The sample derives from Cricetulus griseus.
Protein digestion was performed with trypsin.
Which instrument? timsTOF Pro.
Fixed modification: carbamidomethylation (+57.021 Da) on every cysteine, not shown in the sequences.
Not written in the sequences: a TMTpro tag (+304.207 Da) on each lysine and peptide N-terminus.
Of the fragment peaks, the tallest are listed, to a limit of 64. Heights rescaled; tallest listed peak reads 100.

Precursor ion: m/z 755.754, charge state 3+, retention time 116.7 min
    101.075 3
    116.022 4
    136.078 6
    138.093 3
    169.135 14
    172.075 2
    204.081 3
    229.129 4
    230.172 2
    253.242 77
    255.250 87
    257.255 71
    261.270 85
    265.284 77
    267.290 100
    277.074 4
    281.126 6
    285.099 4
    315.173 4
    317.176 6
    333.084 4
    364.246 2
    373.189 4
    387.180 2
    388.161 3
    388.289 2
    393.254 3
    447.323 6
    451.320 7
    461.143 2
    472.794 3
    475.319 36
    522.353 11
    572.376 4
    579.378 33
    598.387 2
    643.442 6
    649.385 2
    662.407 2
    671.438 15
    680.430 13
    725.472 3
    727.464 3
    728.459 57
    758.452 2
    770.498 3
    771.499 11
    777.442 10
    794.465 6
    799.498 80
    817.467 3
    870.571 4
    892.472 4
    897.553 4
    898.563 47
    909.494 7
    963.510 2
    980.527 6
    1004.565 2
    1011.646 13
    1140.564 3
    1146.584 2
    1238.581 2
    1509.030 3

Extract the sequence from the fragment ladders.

The precursor has m/z 755.754 and charge 3+, which gives a neutral mass of 2264.240 Da.

y series, C-terminal residue first, counted from water plus a proton (19.018):
y1 451.320: +432.302 = K(+304.21)
y2 522.353: +71.033 = A
y3 579.378: +57.025 = G
y4 680.430: +101.052 = T
y5 794.465: +114.035 = N
y6 909.494: +115.029 = D
y7 980.527: +71.033 = A
y8 1140.564: +160.037 = C(+57.02)
From the last y ion to the intact peptide (MH+): 1124.68 = a stretch of undetermined residues

b series, reading in from the N-terminus, initial value a proton (1.007):
b2 475.319: +474.312 = tentatively A + V, or G + L/I, after taking off the terminal +304.21, order unknown
b3 572.376: +97.057 = P
b4 671.438: +99.062 = V
b5 728.459: +57.021 = G
b6 799.498: +71.039 = A
b7 898.563: +99.065 = V
b8 1011.646: +113.083 = L/I

The complement of y 1140.564 lies 114.04 from b 1011.646: N

Combined: (474.312 Da)PVGAVLNCADNTGAK. These steps give only the mass of each gap. L is written for L/I.

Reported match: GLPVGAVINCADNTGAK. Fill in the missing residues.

(tmtpro)-GL accounts for the 474.312 gap (calc. 474.313).
Calculated mass 2264.244 Da; observed 2264.240 Da.

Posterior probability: 0.99
Annotated peaks: 799.498 [b(6)], 728.459 [b(5)], 898.563 [b(7)], 475.319 [b(2)], 579.378 [y(3)], 671.438 [b(4)], 680.430 [y(4)], 1011.646 [b(8)], 522.353 [y(2)], 771.499 [a(6)], 777.442 [y(5)-NH3], 909.494 [y(6)], 451.320 [y(1)], 980.527 [y(7)], 643.442 [a(4)], 447.323 [a(2)], 794.465 [y(5)], 892.472 [y(6)-NH3], 572.376 [b(3)], 870.571 [a(7)], 1140.564 [y(8)], 388.161 [int INC], 461.143 [int NCAD], 662.407 [y(4)-H2O], 963.510 [y(7)-NH3]